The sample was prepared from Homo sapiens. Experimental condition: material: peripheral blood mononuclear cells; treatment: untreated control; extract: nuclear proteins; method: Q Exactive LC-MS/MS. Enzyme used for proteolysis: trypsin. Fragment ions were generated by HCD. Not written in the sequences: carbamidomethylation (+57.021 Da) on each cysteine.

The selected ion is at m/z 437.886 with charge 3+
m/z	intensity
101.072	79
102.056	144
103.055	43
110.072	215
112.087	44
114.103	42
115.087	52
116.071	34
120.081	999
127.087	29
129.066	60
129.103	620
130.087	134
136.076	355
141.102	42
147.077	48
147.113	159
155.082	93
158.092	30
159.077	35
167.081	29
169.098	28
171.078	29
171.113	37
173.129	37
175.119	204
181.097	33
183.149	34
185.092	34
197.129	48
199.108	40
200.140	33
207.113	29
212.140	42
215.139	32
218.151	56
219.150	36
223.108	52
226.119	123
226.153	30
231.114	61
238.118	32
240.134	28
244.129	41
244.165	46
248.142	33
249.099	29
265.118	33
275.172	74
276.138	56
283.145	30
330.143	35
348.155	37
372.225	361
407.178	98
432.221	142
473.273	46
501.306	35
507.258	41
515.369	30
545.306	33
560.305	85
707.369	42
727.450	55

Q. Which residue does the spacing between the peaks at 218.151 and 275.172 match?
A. The distance between the peaks is 57.021, which fits the residue mass of glycine (G), 57.021.

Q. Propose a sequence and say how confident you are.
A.
  M(+15.99)KMPTFSTPGAK (probable)
  MKM(+15.99)PTFSTPGAK (outside chance)

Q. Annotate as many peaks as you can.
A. 120.08 F immonium, 129.10 y1-H2O, 130.09 y1-NH3, 147.11 y1, 200.14 y2-H2O, 212.14 b2-CH4SO, 218.15 y2, 226.12 PGA internal, 248.14 a2, 275.17 y3, 276.14 b2, 372.23 y4, 407.18 b3, 473.27 y5, 560.31 y6, 707.37 y7